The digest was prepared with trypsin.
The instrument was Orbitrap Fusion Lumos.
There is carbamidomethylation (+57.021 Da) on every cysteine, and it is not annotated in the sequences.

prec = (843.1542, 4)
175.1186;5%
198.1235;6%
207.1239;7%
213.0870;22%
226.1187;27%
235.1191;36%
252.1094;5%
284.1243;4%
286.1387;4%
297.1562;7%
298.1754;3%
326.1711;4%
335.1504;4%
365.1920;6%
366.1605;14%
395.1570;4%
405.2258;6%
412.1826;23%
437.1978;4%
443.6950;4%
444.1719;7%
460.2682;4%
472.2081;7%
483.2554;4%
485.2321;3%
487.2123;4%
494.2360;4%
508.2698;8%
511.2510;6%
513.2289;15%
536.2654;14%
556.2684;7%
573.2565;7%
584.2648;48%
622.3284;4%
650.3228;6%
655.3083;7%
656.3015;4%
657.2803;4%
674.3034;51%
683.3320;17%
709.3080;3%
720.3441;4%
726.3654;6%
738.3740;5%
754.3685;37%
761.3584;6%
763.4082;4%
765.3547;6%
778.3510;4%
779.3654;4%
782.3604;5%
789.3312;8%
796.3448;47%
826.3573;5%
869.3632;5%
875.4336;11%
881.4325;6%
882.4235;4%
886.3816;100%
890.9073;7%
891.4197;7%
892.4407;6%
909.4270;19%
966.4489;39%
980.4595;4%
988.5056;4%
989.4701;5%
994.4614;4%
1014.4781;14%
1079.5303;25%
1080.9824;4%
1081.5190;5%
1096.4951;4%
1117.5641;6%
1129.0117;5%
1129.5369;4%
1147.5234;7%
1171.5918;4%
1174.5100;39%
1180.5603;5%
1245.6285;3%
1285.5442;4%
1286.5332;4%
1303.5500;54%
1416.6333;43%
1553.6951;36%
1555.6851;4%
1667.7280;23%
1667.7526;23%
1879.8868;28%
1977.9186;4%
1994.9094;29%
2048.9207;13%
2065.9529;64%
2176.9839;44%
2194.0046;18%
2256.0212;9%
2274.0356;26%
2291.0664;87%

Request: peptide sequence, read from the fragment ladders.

The precursor at m/z 843.1542 with charge 4+ has a neutral mass of 3368.588 Da.

In the y series, reading runs from the C-terminus and begins at water plus a proton (19.018):
y1 175.1186: +156.1008 = R
y2 335.1504: +160.0318 = C(+57.02)
y3 472.2081: +137.0577 = H
y4 573.2565: +101.0484 = T
y5 674.3034: +101.0469 = T
y6 789.3312: +115.0278 = D
y7 886.3816: +97.0504 = P
y8 1014.4781: +128.0965 = K
y9 1174.5100: +160.0319 = C(+57.02)
y10 1303.5500: +129.0400 = E
y11 1416.6333: +113.0833 = L/I
y12 1553.6951: +137.0618 = H
y13 1667.7280: +114.0329 = N
y15 1879.8868: +212.1588 = possibly L/I + V
y16 1994.9094: +115.0226 = D
y17 2065.9529: +71.0435 = A
y18 2194.0046: +128.0517 = Q
y19 2291.0664: +97.0618 = P
Spacing between the final y ion and MH+: 1078.53 = a gap, left open

b ions: N-terminus first, starting mass one proton (1.007):
b ion 405.2258: +404.2185 = a gap, left open
b ion 536.2654: +131.0396 = M
b ion 683.3320: +147.0666 = F
b ion 754.3685: +71.0365 = A
b ion 966.4489: +212.0804 = possibly D + P
b ion 1079.5303: +113.0814 = L/I

Reading, N- to C-terminus: [gap 404.2185]MFA[gap 212.0804]LPQAD[gap 212.1588]NHLECKPDTTHCR (unresolved stretches are given as masses). L stands for leucine or isoleucine, which have the same mass.

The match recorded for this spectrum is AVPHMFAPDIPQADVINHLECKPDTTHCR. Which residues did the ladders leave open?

- AVPH: calculated 404.217, observed 404.2185
- PD: calculated 212.080, observed 212.0804
- VI: calculated 212.152, observed 212.1588
Calculated mass 3368.585 Da; observed 3368.588 Da.

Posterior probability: 99%
Peak labels: 175.1186 is y1 | 335.1504 is y2 | 472.2081 is y3 | 573.2565 is y4 | 674.3034 is y5 | 789.3312 is y6 | 886.3816 is y7 | 443.6950 is y7²⁺ | 1014.4781 is y8 | 1174.5100 is y9 | 1303.5500 is y10 | 1416.6333 is y11 | 1553.6951 is y12 | 1667.7280 is y13 | 890.9073 is y14²⁺ | 1879.8868 is y15 | 1994.9094 is y16 | 2065.9529 is y17 | 2194.0046 is y18 | 2291.0664 is y19 | 405.2258 is b4 | 536.2654 is b5 | 683.3320 is b6 | 754.3685 is b7 | 966.4489 is b9 | 1079.5303 is b10 | 657.2803 is y5-NH3 | 869.3632 is y7-NH3 | 1285.5442 is y10-H2O | 1286.5332 is y10-NH3 | 2048.9207 is y17-NH3 | 2176.9839 is y18-NH3 | 2274.0356 is y19-NH3 | 508.2698 is a5 | 198.1235 is internal PQ-CO | 207.1239 is internal PH-CO | 213.0870 is internal PD | 226.1187 is internal PQ | 235.1191 is internal PH | 252.1094 is internal NH | 284.1243 is internal APD | 286.1387 is internal ADV | 297.1562 is internal PQA | 326.1711 is internal PDI | 365.1920 is internal INH | 366.1605 is internal PHM | 412.1826 is internal PQAD | 487.2123 is internal HMFA | 494.2360 is internal NHLE | 511.2510 is internal PQADV | 513.2289 is internal PHMF | 584.2648 is internal PHMFA